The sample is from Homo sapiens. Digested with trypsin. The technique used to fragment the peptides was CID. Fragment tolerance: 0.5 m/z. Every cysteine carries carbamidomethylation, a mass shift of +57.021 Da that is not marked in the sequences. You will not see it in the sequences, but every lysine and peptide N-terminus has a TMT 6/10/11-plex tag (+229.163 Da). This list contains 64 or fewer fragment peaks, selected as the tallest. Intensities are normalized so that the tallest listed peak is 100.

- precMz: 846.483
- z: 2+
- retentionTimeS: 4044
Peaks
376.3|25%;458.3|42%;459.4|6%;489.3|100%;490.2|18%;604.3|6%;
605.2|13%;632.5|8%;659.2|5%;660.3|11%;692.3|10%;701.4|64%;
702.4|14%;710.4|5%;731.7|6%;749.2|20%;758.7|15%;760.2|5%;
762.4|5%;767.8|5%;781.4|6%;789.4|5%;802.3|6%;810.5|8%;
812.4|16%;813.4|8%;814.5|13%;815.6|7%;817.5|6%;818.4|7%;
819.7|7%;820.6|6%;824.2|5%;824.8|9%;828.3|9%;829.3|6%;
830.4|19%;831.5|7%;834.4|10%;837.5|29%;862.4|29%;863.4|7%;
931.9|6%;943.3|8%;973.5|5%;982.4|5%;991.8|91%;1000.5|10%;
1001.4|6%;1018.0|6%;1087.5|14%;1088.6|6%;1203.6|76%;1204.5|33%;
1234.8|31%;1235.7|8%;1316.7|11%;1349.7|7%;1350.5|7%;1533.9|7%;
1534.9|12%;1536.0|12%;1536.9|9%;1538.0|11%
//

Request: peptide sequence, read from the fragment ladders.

Precursor record: m/z 846.483 | charge 2+ | neutral mass 1690.951 Da.

y series read C-terminus first; origin at water plus a proton (19.018):
y1 376.3: +357.3 = K(+229.16)
y2 489.3: +113.0 = L/I
y3 604.3: +115.0 = D
y4 701.4: +97.1 = P
y5 830.4: +129.0 = E
y6 943.3: +112.9 = L/I
y7 1000.5: +57.2 = G
y8 1087.5: +87.0 = S
y9 1234.8: +147.3 = F
y10 1349.7: +114.9 = D
MH+ minus the last y ion: 342.3 = L/I with the terminal +229.16

b series, N-terminal end first, starting from the mass of a proton (1.007):
b2 458.3: +457.3 = maybe D + L/I, or E + V, or M + P, or N + N, after taking off the terminal +229.16; order not shown
b3 605.2: +146.9 = F
b4 692.3: +87.1 = S
b5 749.2: +56.9 = G
b6 862.4: +113.2 = L/I
b(n) 1203.6: +341.2 = residues left unassigned
b(n) 1316.7: +113.1 = L/I
MH+ minus water minus the last b ion: 357.2 = K(+229.16)

Peptide match LDFSGIEPDIK; calc. mass 1690.955 Da. The ladders do not distinguish L from I.

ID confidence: secure, 99%
Assignments:
489.3,y2
1203.6,b9
701.4,y4
458.3,b2
1204.5,b9 iso1
1234.8,y9
837.5,parent-18(2+)
862.4,b6
376.3,y1
749.2,b5
830.4,y5
490.2,y2 iso1
812.4,y5-18
1087.5,y8
702.4,y4 iso1
605.2,b3
1316.7,b10
692.3,b4
1000.5,y7
834.4,a6
1235.7,y9 iso1
943.3,y6
1350.5,y10 iso1
1349.7,y10
831.5,y5 iso1
863.4,b6 iso1
604.3,y3
1001.4,y7 iso1
459.4,b2 iso1
973.5,b7-18